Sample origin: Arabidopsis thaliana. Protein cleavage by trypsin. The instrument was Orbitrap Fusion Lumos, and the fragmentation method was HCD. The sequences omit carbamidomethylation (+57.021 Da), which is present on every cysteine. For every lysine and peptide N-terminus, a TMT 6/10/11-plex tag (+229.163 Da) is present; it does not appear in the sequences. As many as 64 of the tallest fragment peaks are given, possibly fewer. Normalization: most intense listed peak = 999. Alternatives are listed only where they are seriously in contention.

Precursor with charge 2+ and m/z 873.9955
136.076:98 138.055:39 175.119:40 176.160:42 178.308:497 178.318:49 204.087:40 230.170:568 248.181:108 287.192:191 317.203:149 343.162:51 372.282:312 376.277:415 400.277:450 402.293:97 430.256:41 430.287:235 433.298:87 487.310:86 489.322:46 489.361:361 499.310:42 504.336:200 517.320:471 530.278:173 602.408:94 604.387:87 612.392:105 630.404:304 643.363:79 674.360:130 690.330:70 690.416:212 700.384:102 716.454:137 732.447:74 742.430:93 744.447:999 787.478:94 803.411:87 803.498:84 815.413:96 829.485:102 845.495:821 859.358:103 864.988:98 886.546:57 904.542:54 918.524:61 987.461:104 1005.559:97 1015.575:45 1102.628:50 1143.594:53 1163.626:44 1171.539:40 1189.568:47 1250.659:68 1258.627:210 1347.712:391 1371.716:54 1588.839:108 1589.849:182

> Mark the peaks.
y1: 376.277
y2: 489.361
y3: 604.387
y4: 732.447
y5: 918.524
y6: 1005.559
y8: 1163.626
y9: 1250.659
y10: 1347.712
y10++: 674.360
b1: 287.192
b2: 400.277
b6: 742.430
b9: 1143.594
b10: 1258.627
b11: 1371.716
a2: 372.282
precursor-H2O++: 864.988
internal PSSA: 343.162
cleaved tag: 230.170

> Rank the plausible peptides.
#1 GLPSSASWQDLK: 99%

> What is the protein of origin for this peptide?
Serine/arginine-rich splicing factor SR34A (SR34A, A2RVS6), residues 128 to 139; it is shared, with other genes numbering 11.

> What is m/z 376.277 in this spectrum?
It is y1 at m/z 376.277: the last residue (K), charge 1+.

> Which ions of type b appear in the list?
b1, b2, b6, b9, b10 and b11.

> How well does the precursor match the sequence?
The theoretical m/z is 873.9932, which gives an error of +2.7 ppm.